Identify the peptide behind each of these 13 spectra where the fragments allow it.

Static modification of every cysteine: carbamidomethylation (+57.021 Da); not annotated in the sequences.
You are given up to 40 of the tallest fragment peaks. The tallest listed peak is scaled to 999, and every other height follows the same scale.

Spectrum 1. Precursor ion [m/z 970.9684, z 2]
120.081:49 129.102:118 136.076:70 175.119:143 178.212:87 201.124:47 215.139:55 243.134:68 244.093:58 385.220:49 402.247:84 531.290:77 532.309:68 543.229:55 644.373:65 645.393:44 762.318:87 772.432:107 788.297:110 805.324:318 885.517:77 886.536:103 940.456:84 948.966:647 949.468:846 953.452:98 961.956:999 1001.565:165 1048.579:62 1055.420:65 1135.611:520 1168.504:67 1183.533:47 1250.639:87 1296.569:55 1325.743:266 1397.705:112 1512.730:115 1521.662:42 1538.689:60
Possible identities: no peptide assigned
Measured neutral mass: 1939.922 Da

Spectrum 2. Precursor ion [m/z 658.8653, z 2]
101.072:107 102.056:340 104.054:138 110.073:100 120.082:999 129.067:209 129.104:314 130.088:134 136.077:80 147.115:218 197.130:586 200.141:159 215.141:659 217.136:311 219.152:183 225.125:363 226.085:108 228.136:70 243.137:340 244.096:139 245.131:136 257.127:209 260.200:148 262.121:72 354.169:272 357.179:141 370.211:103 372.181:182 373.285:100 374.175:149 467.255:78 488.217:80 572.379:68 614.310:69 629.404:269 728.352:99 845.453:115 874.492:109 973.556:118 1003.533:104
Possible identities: {"[+42.0106]-SLNKEKNAEIK selected as M+1": "45%", "[+42.0106]-SLNKEKN[+0.9840]AEIK": "40%"}
A deamidated peptide is hard to tell from a heavier isotope of the unmodified one.
Measured neutral mass: 1315.716 Da (M+1 peak)
Explained peaks for the first candidate: a_1 (102.056), y_1-H2O (129.104), y_1-NH3 (130.088), y_1 (147.115), a_2 (215.141), b_2-H2O (225.125), b_2 (243.137), y_2 (260.200), b_3 (357.179)

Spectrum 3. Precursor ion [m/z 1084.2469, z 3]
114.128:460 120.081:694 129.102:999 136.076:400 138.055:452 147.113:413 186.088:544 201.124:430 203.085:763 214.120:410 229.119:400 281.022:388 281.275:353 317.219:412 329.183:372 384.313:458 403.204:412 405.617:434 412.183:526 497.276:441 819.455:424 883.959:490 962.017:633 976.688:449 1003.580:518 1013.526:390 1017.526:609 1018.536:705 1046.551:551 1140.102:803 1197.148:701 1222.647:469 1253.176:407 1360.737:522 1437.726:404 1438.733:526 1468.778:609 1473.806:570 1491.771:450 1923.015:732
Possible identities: no reliable match
Measured neutral mass: 3249.719 Da

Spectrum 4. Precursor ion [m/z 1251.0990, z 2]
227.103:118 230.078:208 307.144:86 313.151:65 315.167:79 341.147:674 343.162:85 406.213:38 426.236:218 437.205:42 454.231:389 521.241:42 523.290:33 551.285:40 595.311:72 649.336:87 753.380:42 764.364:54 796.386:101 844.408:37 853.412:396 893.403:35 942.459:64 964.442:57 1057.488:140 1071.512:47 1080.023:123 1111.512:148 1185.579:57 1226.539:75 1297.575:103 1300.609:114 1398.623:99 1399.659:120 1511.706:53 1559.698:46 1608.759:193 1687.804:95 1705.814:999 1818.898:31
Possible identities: {"[+42.0106]-DAIPENLPPLTADFAEDKDVCK selected as M+1": "90%"}
Modifications: acetylation on the N-terminus
Explained intensity: 74%
Backbone bonds with an ion: 16 of 21
Measured neutral mass: 2500.183 Da (M+1 peak)
Explained peaks: internal PE (227.103), y_2 (307.144), internal PEN (341.147), y_3 (406.213), internal IPEN (454.231), y_4 (521.241), internal PENLP (551.285), internal PPLTAD (595.311), y_5 (649.336), y_6 (764.364), y_15-H2O++ (844.408), y_15++ (853.412), y_7 (893.403), y_8 (964.442), y_19-NH3++ (1071.512), y_19++ (1080.023), y_9 (1111.512), y_10 (1226.539), y_11 (1297.575), y_12 (1398.623), y_13 (1511.706), y_14 (1608.759), y_15-H2O (1687.804), y_15 (1705.814), y_16 (1818.898)

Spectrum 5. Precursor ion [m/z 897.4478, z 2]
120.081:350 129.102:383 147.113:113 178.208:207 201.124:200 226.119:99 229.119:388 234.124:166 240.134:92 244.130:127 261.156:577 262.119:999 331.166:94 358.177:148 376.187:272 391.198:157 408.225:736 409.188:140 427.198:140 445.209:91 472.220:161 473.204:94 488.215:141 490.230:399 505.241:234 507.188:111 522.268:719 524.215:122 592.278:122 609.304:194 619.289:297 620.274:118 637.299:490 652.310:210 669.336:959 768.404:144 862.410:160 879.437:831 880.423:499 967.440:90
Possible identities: none found
Measured neutral mass: 1792.881 Da

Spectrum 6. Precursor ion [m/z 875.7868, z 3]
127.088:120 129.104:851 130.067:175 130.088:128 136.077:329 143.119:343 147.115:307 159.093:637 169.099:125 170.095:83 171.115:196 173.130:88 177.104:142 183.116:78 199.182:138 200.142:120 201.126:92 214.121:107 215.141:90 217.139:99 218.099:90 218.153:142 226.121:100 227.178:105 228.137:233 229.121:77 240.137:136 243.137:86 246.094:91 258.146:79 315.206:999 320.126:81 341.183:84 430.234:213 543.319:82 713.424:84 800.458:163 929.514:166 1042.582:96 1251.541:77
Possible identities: no peptide assigned
Measured neutral mass: 2624.339 Da

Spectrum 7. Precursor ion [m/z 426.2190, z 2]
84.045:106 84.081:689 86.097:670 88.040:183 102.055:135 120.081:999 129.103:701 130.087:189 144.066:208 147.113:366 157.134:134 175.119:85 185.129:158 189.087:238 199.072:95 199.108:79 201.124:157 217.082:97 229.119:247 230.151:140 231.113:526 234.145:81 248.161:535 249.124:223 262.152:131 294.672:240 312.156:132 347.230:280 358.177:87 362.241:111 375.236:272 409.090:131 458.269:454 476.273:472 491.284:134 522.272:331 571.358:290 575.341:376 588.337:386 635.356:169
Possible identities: not identified
Measured neutral mass: 850.423 Da

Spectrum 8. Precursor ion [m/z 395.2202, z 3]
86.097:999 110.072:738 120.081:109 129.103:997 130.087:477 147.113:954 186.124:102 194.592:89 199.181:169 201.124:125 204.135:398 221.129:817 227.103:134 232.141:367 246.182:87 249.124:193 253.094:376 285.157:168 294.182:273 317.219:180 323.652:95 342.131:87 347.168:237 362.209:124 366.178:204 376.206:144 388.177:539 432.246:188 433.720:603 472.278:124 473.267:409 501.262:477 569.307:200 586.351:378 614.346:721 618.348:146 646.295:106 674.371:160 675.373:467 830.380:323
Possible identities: {"RACLLHDIGK selected as M+1": "99%"}
Modifications: only the fixed ones
Explained intensity: 69%
Backbone bonds with an ion: 7 of 9
Measured neutral mass: 1182.639 Da (M+1 peak)
Explained peaks: immonium L/I (86.097), immonium H (110.072), y_1-H2O (129.103), y_1-NH3 (130.087), y_1 (147.113), y_2-H2O (186.124), b_3++ (194.592), y_2 (204.135), internal HD (253.094), y_5++ (285.157), y_3 (317.219), internal LHD (366.178), b_6++ (376.206), b_3 (388.177), y_4 (432.246), b_7++ (433.720), a_4 (473.267), b_4 (501.262), y_5 (569.307), a_5 (586.351), b_5 (614.346)

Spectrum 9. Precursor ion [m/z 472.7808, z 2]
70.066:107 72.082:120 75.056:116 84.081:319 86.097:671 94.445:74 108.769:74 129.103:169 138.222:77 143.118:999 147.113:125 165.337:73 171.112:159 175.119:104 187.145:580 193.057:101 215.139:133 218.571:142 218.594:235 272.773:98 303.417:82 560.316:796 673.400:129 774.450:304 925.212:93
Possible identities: {"[+42.0106]-KLTQKER": "95%"}
Modifications: acetylation on the N-terminus
Explained intensity: 69%
Backbone bonds with an ion: 3 of 6
Measured neutral mass: 943.547 Da
Explained peaks: immonium K-NH3 (84.081), immonium L/I (86.097), a_1 (143.118), b_1 (171.112), y_1 (175.119), internal LT-CO (187.145), internal LT (215.139), y_4 (560.316), y_6 (774.450)

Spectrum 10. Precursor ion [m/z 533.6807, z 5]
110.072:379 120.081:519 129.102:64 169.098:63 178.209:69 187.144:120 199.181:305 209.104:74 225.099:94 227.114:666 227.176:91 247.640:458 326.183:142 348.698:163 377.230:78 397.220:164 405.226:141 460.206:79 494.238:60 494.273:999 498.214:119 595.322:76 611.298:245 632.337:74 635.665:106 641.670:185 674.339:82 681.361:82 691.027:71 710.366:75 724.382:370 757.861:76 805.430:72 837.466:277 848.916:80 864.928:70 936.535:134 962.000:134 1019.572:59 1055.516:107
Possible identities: no reliable match
Measured neutral mass: 2663.367 Da

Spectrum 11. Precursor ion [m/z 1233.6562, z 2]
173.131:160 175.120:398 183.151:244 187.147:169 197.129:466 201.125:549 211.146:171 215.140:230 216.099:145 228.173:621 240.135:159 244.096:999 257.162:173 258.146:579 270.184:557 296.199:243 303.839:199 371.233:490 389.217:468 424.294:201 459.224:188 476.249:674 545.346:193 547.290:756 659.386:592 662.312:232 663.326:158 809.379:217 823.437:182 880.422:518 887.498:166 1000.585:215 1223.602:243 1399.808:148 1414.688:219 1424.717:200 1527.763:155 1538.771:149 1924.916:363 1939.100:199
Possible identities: none found
Measured neutral mass: 2465.298 Da

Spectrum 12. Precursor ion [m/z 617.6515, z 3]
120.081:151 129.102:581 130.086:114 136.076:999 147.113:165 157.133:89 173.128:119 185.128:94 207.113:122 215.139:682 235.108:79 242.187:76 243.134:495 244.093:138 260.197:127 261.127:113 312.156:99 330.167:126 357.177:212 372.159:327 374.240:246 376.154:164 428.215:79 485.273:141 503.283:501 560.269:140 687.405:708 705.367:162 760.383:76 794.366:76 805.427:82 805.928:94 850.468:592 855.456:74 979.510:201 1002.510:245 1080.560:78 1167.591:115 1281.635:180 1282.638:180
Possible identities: no reliable match
Measured neutral mass: 1849.933 Da

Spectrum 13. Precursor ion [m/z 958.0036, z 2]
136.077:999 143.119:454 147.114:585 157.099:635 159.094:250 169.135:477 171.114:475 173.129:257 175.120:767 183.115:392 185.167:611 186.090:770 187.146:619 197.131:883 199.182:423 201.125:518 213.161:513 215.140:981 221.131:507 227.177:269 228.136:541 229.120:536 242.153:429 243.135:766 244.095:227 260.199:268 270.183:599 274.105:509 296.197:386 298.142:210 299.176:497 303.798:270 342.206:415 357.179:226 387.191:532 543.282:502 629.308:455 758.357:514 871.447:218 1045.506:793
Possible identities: no reliable match
Measured neutral mass: 1913.993 Da

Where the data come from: The biological source of the sample is Borreliella burgdorferi.